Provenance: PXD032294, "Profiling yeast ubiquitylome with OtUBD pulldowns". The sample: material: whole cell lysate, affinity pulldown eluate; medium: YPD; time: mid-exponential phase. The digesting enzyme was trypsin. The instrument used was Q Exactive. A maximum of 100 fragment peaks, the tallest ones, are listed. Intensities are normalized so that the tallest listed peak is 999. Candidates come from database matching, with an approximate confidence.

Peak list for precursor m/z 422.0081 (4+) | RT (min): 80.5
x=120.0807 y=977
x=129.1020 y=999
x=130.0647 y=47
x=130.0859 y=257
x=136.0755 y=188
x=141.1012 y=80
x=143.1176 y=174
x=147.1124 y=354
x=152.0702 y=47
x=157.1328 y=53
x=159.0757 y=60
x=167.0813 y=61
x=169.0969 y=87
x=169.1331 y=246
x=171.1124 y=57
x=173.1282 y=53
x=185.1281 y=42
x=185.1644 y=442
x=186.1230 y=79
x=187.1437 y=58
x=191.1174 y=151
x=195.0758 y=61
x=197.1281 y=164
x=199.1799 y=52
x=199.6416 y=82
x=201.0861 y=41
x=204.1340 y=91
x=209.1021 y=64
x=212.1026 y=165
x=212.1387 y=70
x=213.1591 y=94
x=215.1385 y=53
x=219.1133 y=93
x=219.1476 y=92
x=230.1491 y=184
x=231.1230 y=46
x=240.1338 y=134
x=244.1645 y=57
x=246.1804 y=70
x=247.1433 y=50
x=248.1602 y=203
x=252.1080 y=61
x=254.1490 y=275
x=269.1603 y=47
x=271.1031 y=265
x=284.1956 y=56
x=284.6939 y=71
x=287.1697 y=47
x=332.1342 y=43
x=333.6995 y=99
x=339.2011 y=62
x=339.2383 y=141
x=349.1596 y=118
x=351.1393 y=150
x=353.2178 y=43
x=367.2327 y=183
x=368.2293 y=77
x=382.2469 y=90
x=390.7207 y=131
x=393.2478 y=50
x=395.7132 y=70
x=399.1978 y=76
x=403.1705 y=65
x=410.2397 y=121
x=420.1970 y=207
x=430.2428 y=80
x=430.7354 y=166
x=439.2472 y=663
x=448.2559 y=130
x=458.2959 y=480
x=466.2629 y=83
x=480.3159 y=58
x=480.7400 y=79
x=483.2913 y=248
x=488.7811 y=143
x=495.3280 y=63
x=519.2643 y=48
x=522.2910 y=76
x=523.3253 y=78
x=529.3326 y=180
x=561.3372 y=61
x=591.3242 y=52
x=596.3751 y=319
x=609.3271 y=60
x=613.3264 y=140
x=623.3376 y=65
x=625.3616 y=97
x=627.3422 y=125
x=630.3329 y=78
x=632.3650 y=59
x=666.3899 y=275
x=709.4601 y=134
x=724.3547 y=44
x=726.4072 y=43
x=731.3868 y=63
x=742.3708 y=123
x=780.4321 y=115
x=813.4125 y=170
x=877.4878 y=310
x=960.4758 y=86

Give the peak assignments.
129.10 [y1-H2O], 439.25 [y8++], 458.30 [y4], 147.11 [y1], 596.38 [b6], 877.49 [y8], 666.39 [y6], 254.15 [internal-PVG], 130.09 [y1-NH3], 483.29 [b5], 420.20 [internal-PNHA], 248.16 [y2], 230.15 [b2], 367.23 [internal-PVGI], 529.33 [y5], 430.74 [y8-NH3++], 488.78 [y9++], 709.46 [b7], 390.72 [y7++], 349.16 [internal-PNH], 780.43 [y7], 333.70 [y6++], 382.25 [internal-KPVG], 466.26 [b5-NH3], 430.24 [y8-H2O++], 630.33 [internal-PNHAPL], 212.14 [b2-H2O], 480.32 [internal-PVGII], 284.20 [internal-GII]

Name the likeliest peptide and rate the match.
TKPVGIIVPNHAPLTK (high, 99%)

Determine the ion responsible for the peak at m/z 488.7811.
It is y9++ at m/z 488.7811: the last 9 residues (VPNHAPLTK), charge 2+.

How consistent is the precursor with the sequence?
Error -0.2 ppm vs. calculated m/z 422.0082.